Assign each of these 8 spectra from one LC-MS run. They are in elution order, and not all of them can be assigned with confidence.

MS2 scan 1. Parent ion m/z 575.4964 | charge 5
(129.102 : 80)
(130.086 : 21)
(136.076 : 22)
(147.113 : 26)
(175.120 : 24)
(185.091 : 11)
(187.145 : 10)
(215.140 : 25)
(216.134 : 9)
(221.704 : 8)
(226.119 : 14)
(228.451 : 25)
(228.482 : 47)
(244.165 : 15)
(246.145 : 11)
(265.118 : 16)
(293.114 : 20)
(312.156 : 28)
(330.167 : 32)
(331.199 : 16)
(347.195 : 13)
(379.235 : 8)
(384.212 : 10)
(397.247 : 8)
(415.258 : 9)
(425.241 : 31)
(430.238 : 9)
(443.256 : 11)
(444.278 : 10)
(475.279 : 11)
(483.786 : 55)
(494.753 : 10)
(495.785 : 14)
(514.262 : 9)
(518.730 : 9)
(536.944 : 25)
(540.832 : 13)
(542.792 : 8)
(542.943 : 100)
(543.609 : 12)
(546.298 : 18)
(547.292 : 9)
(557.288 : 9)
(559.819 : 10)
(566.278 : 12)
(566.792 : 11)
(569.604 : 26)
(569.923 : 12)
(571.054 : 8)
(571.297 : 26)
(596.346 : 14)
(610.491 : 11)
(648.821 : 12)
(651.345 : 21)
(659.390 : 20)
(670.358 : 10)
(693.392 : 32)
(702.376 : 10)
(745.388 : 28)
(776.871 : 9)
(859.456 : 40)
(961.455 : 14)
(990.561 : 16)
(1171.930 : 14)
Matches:
1) KKQKPQEVPQENGM[+15.9949]EDPSISFSKPK isolated at M+1: probable
Modified residues: oxidation on M14; Chemical formula: C124H202N34O42S; Cleavages seen: 8 of 24; Observed mass: 2872.446 Da (M+1 peak)
Assigned peaks: y1 +K (147.11), y2 +P (244.17), y6 (693.39), y9 +PSI (990.56), y9^2+ (495.79), y14^2+ (776.87), b2^2+ +KK (129.10), b8^2+ (483.79), b10^2+ +PQ (596.35), y1-NH3 (130.09), b8-NH3^2+ (475.28)

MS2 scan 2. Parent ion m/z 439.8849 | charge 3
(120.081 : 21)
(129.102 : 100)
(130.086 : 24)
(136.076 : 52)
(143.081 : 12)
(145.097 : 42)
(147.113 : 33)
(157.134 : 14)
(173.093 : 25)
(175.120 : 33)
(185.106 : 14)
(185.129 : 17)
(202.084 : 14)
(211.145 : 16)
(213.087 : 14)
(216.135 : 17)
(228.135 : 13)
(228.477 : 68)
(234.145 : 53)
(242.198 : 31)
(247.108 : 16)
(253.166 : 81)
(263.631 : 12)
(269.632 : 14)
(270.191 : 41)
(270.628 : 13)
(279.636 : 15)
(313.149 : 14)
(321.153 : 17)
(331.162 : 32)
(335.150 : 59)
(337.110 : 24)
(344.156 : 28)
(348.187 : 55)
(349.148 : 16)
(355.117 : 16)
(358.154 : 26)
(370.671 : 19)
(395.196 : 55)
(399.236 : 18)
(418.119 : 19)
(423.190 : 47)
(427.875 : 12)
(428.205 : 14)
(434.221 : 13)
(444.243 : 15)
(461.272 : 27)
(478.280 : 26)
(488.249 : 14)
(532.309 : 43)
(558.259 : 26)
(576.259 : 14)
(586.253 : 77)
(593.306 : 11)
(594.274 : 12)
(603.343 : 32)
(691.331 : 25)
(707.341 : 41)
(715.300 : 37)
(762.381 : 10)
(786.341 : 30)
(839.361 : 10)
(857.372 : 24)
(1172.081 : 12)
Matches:
1) LREYEAALNSK + an aluminium ion in place of three protons (+23.958 Da) (site open): probable
Observed mass: 1316.633 Da
Assigned peaks: y1 +K (147.11), y2 +S (234.15), y3 +N (348.19), y4 +L (461.27), y5 +A (532.31), y6 +A (603.34), b2 +LR (270.19), b3 +E[+23.9581] (423.19), b4 +Y (586.25), b5 +E (715.30), b5^2+ (358.15), b6 +A (786.34), b7 +A (857.37), y1-H2O (129.10), y1-NH3 (130.09), y2-H2O (216.14), y3-NH3 (331.16), y4-NH3 (444.24), y10-NH3^2+ (594.27), b2-NH3 (253.17), b5-H2O^2+ (349.15), b7-H2O (839.36), a2 (242.20), a3 (395.20), a4 (558.26), internal AA (143.08), internal AL-CO (157.13), internal AL (185.13), internal NS (202.08), internal LN (228.14), immonium Y (136.08)

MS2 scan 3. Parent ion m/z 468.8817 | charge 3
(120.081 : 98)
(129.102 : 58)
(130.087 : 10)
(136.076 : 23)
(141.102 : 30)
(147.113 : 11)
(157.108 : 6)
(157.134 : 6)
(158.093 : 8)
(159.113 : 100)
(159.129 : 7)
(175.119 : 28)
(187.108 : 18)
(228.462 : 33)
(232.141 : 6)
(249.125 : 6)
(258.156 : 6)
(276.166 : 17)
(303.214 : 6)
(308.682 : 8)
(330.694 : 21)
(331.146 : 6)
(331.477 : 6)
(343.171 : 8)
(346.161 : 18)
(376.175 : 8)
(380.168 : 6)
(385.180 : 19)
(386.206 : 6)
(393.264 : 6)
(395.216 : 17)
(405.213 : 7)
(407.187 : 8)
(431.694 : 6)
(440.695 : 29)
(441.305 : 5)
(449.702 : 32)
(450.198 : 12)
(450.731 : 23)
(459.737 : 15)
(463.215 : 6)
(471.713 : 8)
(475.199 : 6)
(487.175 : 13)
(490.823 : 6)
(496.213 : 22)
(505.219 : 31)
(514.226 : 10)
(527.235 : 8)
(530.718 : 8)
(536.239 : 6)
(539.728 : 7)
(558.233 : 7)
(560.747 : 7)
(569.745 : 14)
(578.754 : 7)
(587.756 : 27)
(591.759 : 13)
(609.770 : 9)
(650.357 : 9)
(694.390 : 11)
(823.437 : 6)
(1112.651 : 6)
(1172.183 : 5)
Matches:
1) SVFEEEVRETR plus an aluminium ion in place of three protons (+23.958 Da), site not determined: probable
Observed mass: 1403.623 Da
Assigned peaks: y1 +R (175.12), y2 +T (276.17), y3 +E (405.21), y5^2+ +VR (330.69), y6^2+ +E (395.22), y7^2+ +E (459.74), y8^2+ +E[+23.9581] (536.24), y9^2+ +F (609.77), b2 +SV (187.11), b4 +FE[+23.9581] (487.18), y1-H2O (157.11), y1-NH3 (158.09), y2-H2O (258.16), y6-H2O^2+ (386.21), y7-H2O^2+ (450.73), y8-H2O^2+ (527.24), a2 (159.11), immonium F (120.08)

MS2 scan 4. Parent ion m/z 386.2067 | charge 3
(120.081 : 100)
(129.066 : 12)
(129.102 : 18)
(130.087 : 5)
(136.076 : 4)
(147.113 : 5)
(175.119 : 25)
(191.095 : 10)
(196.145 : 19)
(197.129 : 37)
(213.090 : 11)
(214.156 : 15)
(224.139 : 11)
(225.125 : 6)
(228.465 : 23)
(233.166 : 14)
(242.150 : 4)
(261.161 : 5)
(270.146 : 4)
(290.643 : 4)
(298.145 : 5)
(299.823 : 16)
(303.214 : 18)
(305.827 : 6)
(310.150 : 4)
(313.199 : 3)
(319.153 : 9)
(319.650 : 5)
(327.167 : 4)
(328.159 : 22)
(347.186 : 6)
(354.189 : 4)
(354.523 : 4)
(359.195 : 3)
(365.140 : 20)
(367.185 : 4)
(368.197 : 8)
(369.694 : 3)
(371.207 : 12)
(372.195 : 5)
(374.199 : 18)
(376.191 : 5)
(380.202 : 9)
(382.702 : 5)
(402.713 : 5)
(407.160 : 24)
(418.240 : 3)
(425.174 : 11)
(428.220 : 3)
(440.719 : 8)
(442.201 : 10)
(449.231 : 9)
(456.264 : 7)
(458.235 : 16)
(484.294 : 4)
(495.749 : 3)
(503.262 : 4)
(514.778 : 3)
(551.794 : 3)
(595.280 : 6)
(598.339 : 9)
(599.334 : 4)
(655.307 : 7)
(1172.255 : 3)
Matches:
1) QIFLGGVDKR plus an aluminium ion in place of three protons (+23.958 Da), site not determined: probable
Observed mass: 1155.598 Da
Assigned peaks: y1 +R (175.12), y2 +K (303.21), y3 +D[+23.9581] (442.20), y6 +GGV (655.31), y6^2+ (328.16), y8^2+ +FL (458.24), y8^3+ (305.83), y9^2+ +I (514.78), b2 +QI (242.15), y3-NH3 (425.17), y3-NH3^2+ (213.09), y5-H2O^2+ (290.64), y6-H2O^2+ (319.15), y7-NH3^2+ (376.19), y8-H2O^2+ (449.23), b2-H2O (224.14), b2-NH3 (225.13), b3-H2O (371.21), b3-NH3 (372.20), b4-H2O (484.29), b6-H2O (598.34), a2 (214.16), precursor-H2O^3+ (380.20), internal IF-CO (233.17), internal IF (261.16), immonium F (120.08)

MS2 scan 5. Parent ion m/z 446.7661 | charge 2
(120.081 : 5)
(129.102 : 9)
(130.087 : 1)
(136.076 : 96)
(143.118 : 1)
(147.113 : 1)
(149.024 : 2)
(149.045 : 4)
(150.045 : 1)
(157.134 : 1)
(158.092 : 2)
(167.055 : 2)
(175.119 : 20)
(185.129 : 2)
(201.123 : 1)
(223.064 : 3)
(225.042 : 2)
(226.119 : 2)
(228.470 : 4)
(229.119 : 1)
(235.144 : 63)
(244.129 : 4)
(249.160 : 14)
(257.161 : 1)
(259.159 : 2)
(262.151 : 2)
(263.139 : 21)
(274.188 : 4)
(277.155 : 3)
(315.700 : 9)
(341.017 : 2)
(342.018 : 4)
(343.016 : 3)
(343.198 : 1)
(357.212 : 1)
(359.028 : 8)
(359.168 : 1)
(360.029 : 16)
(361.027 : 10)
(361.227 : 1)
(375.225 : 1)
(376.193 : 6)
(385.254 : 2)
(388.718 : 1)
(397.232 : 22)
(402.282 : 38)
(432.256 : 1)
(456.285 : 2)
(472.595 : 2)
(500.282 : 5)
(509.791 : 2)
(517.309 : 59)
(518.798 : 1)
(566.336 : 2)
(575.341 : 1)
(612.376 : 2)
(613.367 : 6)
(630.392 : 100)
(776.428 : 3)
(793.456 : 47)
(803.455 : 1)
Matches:
1) VYIDKVR: confident
Modified residues: none; Chemical formula: C41H69N11O11; Cleavages seen: 6 of 6; Observed mass: 891.518 Da
Assigned peaks: y1 +R (175.12), y2 +V (274.19), y3 +K (402.28), y4 +D (517.31), y4^2+ (259.16), y5 +I (630.39), y5^2+ (315.70), y6 +Y (793.46), y6^2+ (397.23), b2 +VY (263.14), y1-NH3 (158.09), y2-NH3 (257.16), y3-NH3 (385.25), y4-NH3 (500.28), y5-H2O (612.38), y5-NH3 (613.37), y6-NH3 (776.43), y6-NH3^2+ (388.72), a2 (235.14), internal ID-CO (201.12), internal ID (229.12), internal DK (244.13), internal YI-CO (249.16), internal YI (277.16), internal DKV (343.20), internal IDK (357.21), internal IDKV (456.29), immonium Y (136.08)

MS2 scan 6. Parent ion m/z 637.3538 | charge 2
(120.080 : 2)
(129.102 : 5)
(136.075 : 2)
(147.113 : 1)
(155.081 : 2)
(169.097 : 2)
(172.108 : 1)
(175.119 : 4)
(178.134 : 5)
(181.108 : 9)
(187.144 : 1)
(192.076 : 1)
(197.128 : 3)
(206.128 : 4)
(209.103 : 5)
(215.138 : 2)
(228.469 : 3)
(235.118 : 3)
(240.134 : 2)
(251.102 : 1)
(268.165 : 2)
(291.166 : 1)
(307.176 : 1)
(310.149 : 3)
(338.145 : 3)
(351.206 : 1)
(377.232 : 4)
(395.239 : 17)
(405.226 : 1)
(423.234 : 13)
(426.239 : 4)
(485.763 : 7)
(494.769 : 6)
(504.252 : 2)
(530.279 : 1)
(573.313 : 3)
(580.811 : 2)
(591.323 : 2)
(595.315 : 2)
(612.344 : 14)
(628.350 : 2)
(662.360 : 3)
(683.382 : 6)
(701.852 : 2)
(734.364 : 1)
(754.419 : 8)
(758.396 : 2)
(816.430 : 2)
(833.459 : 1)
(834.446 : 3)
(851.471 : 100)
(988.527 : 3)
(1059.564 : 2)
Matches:
1) LTAHPAAPGPVSR: confident
Modified residues: none; Chemical formula: C56H92N18O16; Cleavages seen: 9 of 12; Observed mass: 1272.693 Da
Assigned peaks: y1 +R (175.12), y6 (612.34), y7 +A (683.38), y8 +A (754.42), y9 +P (851.47), y9^2+ (426.24), y10 +H (988.53), y10^2+ (494.77), y11 +A (1059.56), y12^2+ +T (580.81), b2 +LT (215.14), b4 +AH (423.23), b6 +PA (591.32), b7 +A (662.36), b9 +PG (816.43), y6-NH3 (595.32), y9-H2O (833.46), y9-NH3 (834.45), y10-H2O^2+ (485.76), b2-H2O (197.13), b3-H2O (268.17), b4-H2O (405.23), b6-H2O (573.31), a2 (187.14), a4 (395.24), precursor-H2O^2+ (628.35), internal PG (155.08), internal PA (169.10), internal AH-CO (181.11), internal AH (209.10), internal HP (235.12), internal PAA (240.13), internal TAH (310.15)

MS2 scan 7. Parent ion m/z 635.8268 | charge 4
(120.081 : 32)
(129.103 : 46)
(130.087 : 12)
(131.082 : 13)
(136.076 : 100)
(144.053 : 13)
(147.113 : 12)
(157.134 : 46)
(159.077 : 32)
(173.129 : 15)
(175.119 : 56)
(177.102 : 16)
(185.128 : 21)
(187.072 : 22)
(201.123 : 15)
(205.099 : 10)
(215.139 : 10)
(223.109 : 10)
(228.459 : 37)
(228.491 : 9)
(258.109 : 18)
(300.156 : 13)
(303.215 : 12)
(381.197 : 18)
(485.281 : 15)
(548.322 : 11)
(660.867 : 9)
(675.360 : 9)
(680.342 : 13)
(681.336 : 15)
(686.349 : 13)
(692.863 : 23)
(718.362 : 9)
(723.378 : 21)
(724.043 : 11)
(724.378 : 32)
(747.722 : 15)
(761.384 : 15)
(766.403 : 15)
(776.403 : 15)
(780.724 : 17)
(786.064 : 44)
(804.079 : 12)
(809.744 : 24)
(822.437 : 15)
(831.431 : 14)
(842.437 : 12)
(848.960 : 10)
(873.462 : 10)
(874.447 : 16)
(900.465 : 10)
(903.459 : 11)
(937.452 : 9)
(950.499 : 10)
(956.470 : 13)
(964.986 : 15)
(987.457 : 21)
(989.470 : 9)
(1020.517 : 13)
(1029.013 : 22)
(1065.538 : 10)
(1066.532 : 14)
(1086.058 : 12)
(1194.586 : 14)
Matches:
1) LADALQELRAQHEDQVEQYK[+27.9949]K: likely
Observed mass: 2539.278 Da
Assigned peaks: y1 +K (147.11), y5 (723.38), y6 +V (822.44), y7 +Q (950.50), y8 +D (1065.54), y9 +E (1194.59), y14^2+ (900.47), y15^2+ +E (964.99), y16^2+ +Q (1029.01), y16^3+ (686.35), y17^3+ +L (724.04), y18^3+ +A (747.72), y19^3+ +D (786.06), y20^3+ +A (809.74), b2 +LA (185.13), b3 +D (300.16), y1-H2O (129.10), y1-NH3 (130.09), y15-NH3^2+ (956.47), y16-NH3^2+ (1020.52), a2 (157.13), internal ADA (258.11), immonium Y (136.08)

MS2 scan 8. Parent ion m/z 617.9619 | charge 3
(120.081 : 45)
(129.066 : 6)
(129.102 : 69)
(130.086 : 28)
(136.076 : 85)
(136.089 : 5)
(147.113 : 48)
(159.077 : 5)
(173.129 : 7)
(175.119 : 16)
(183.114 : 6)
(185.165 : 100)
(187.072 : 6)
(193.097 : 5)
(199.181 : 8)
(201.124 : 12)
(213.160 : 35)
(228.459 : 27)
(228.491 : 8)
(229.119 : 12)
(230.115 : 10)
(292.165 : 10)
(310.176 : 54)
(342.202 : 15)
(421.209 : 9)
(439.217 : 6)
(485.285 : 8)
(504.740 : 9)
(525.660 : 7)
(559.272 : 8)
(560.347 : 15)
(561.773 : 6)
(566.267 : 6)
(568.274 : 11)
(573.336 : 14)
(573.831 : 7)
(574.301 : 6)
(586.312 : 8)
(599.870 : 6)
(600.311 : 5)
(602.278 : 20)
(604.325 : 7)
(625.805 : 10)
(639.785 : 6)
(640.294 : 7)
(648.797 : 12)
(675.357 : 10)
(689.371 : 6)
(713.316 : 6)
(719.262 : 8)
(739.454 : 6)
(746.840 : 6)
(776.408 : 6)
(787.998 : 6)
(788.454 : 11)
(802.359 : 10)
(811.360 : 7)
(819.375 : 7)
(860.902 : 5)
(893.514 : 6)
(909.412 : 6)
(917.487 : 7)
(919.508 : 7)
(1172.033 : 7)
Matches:
1) LVEVDSGRQIEYEYK plus an aluminium ion in place of three protons (+23.958 Da), site not determined: probable
Observed mass: 1850.864 Da
Assigned peaks: y1 +K (147.11), y2 +Y (310.18), y3 +E (439.22), y4 +Y (602.28), b2 +LV (213.16), b3 +E (342.20), b9^2+ (504.74), b11^2+ +IE (625.81), y1-H2O (129.10), y1-NH3 (130.09), y2-H2O (292.17), y3-H2O (421.21), y5-H2O (713.32), y12-H2O^2+ (746.84), y13-H2O^2+ (811.36), y14-H2O^2+ (860.90), a2 (185.17), internal VE-CO (201.12), internal VE (229.12), immonium Y (136.08)

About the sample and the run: The analysed material came from Homo sapiens. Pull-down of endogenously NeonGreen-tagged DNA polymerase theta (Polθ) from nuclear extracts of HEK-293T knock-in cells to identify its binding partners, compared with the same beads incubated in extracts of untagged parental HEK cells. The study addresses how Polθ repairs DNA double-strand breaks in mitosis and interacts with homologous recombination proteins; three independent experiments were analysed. Experimental condition: strain: HEK-293T; material: nuclear extract; extract: mNeonGreen-Trap immunoprecipitation. Enzyme used for proteolysis: trypsin. Fragmentation by HCD; spectra measured on Orbitrap Exploris 480.